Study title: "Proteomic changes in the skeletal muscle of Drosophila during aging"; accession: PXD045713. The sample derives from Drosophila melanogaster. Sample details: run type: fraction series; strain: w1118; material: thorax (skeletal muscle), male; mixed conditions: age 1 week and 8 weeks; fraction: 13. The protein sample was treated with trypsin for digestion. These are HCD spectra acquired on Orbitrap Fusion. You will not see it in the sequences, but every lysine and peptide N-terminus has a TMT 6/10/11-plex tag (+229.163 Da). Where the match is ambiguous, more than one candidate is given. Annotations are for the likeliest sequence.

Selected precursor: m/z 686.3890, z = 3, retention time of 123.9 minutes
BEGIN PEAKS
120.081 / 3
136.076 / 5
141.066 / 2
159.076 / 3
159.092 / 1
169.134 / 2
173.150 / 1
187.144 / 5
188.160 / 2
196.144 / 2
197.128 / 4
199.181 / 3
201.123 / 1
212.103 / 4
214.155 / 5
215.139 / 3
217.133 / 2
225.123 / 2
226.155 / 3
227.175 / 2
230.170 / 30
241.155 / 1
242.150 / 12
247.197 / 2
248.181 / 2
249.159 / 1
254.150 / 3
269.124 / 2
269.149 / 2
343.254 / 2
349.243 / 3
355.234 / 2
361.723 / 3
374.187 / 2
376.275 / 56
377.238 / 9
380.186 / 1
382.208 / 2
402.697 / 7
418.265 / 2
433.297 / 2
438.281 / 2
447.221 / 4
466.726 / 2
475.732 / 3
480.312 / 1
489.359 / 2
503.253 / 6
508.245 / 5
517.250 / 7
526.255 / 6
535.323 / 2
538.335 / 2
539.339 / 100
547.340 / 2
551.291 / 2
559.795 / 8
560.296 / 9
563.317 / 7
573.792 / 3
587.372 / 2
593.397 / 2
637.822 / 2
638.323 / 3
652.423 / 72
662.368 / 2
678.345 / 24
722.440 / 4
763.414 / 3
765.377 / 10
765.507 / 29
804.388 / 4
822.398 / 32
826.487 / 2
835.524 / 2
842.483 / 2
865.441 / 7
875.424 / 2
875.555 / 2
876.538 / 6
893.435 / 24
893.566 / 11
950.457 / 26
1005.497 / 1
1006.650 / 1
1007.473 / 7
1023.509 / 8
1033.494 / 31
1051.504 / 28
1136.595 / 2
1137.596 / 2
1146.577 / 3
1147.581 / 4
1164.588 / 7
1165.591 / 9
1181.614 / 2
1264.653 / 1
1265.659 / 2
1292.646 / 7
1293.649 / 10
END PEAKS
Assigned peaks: 376.275 y1, 539.339 y2, 652.423 y3, 765.507 y4, 893.566 y5, 1006.650 y6, 377.238 b1, 563.317 b2, 678.345 b3, 765.377 b4, 822.398 b5, 893.435 b6, 950.457 b7, 1051.504 b8, 1164.588 b9, 1292.646 b10, 876.538 y5-NH3, 804.388 b5-H2O, 875.424 b6-H2O, 1033.494 b8-H2O, 1146.577 b9-H2O, 349.243 a1, 535.323 a2, 865.441 a6, 1023.509 a8, 1136.595 a9, 1264.653 a10, 141.066 internal GT-H2O, 159.076 internal GT, 187.144 internal TL-CO, 197.128 internal TL-H2O, 199.181 internal IL-CO, 214.155 internal LQ-CO, 215.139 internal TL, 227.175 internal IL, 242.150 internal LQ, 355.234 internal LQI, 120.081 imm F, 136.076 imm Y, 159.092 imm W, 230.170 cleaved tag, 1137.596 a9 iso1, 1147.581 b9-H2O iso1, 1165.591 b9 iso1, 1265.659 a10 iso1, 1293.649 b10 iso1
Ranked matches: {"FWDSGAGTLQILYK": "confident, 99%"}
Mass error: +2.6 ppm | Bonds covered: 13 of 13 | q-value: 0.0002 | From protein: Tomosyn, isoform C (Tomosyn, Q9VYK6) | Protein's organism: Drosophila melanogaster | Order not fixed by the main ion series: none